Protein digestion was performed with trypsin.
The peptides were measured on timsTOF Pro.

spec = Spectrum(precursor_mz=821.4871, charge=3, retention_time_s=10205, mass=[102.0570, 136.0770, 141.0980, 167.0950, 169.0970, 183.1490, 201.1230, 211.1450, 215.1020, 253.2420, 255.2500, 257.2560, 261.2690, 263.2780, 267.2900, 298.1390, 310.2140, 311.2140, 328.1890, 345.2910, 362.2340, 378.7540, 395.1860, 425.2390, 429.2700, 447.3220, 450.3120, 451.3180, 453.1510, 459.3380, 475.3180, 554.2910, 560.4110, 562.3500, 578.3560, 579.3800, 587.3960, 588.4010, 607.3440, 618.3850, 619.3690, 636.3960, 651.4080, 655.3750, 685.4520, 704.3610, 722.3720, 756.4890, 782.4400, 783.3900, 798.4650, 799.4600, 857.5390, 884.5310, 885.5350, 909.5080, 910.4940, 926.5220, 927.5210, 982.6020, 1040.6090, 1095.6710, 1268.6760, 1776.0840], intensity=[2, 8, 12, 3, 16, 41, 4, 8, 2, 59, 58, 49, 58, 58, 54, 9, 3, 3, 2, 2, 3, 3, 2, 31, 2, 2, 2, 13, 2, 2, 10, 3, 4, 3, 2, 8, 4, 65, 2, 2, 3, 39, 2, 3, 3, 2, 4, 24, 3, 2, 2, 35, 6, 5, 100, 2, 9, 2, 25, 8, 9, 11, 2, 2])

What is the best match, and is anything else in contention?
- [TMTpro]-GLLPAEPIVDILQYGQK[TMTpro] (firm)

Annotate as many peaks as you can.
y1	451.3180
y2	579.3800
y3	636.3960
y4	799.4600
y5	927.5210
y6	1040.6090
b1	362.2340
b2	475.3180
b3	588.4010
b4	685.4520
b5	756.4890
b6	885.5350
b8	1095.6710
y2-NH3	562.3500
y3-H2O	618.3850
y3-NH3	619.3690
y4-NH3	782.4400
y5-NH3	910.4940
a2	447.3220
a3	560.4110
a6	857.5390
int(PA)	169.0970
int(LP-CO)	183.1490
int(LP)	211.1450
int(VD)	215.1020
int(PAE)	298.1390
int(PIV)	310.2140
int(PIVD)	425.2390
int(PAEPIV)	607.3440
int(PIVDIL)	651.4080
immonium Y	136.0770

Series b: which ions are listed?
b1, b2, b3, b4, b5, b6 and b8.